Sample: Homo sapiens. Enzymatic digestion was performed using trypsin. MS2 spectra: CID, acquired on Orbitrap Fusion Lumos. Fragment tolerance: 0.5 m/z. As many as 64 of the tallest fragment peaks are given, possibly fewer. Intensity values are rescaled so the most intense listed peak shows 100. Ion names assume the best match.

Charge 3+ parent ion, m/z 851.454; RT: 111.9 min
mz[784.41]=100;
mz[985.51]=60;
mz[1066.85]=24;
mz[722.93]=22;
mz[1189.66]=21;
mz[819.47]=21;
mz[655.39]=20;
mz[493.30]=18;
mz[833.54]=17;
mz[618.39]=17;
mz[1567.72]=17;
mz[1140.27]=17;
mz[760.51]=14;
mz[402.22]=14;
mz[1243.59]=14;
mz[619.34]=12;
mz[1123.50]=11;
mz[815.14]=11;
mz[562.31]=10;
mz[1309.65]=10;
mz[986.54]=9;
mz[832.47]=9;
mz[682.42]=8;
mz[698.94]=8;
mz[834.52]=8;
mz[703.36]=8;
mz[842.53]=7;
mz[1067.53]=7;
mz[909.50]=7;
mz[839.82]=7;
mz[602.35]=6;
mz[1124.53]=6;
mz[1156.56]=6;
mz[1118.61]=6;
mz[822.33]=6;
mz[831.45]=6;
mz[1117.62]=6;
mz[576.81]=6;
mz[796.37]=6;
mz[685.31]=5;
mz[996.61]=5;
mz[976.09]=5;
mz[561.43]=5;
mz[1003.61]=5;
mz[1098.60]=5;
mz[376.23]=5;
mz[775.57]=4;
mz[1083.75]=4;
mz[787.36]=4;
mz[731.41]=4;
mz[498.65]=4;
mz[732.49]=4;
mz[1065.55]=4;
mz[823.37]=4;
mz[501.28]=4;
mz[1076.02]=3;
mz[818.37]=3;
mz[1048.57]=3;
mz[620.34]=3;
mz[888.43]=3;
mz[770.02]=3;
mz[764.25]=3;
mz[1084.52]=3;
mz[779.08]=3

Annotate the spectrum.
402.22 (y3 +QVR), 501.28 (y4 +V), 602.35 (y5 +T), 703.36 (y6 +T), 831.45 (y7 +Q), 888.43 (y8 +G), 985.51 (y9 +P), 493.30 (y9++), 1098.60 (y10 +L), 1309.65 (y12 +PN), 655.39 (y12++), 698.94 (y13++ +S), 779.08 (y14++ +C(+57.02)), 822.33 (y15++ +S), 682.42 (b5), 796.37 (b7 +GG), 909.50 (b8 +L), 996.61 (b9 +S), 1156.56 (b10 +C(+57.02)), 1243.59 (b11 +S), 1567.72 (b14 +PNL), 784.41 (b14++), 976.09 (b18++), 1076.02 (b20++ +TV), 1140.27 (b21++ +Q), 1189.66 (b22++ +V), 685.31 (y6-H2O), 775.57 (b14-H2O++), 986.54 (y9 13C)

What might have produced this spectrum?
(+229.16)-NGPALGGLSC(+57.02)SPNLPGQTTVQVR
Assignment confidence: 0.99